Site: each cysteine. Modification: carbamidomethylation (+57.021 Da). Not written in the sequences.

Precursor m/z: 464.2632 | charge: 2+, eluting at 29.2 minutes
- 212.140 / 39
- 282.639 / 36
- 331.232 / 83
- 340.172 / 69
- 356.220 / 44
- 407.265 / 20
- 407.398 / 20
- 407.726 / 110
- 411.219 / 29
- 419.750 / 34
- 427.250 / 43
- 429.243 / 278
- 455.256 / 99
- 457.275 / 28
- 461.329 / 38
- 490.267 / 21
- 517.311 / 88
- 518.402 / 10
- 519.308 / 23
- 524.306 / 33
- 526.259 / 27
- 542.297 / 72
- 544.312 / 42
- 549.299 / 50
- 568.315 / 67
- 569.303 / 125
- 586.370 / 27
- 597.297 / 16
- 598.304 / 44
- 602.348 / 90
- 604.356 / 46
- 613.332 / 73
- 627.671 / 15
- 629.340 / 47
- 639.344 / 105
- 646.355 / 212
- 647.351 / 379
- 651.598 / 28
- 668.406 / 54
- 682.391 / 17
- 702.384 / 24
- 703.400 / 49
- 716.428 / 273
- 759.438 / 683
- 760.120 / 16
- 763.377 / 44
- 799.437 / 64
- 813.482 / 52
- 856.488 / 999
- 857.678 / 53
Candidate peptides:
- APLEWLAK: 98%
Modifications: none
Intensity explained: 52%
Backbone bonds with an ion: 5 of 7
From protein: Sulfite reductase [NADPH] subunit beta (PDIGIT_LOCUS1883, A0A9W4U4V3)
Organism: Periconia digitata
Interpreted peaks: 856.488 -> y7+, 759.438 -> y6+, 646.355 -> y5+, 569.303 -> a5+, 639.344 -> int(PLEWL), 455.256 -> precursor-H2O++, 517.311 -> y4+, 331.232 -> y3+, 542.297 -> int(LEWL), 419.750 -> y7-H2O++, 411.219 -> b4+, 526.259 -> int(PLEW), 597.297 -> b5+

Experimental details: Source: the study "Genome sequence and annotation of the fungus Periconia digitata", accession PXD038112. The biological source of the sample is Periconia digitata. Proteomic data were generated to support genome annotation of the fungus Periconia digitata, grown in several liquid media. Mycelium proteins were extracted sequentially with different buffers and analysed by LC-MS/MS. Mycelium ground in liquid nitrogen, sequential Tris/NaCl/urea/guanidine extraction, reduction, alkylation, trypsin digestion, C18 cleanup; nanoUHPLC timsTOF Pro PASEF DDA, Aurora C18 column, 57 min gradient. Protein cleavage by trypsin. The spectra were recorded on timsTOF Pro.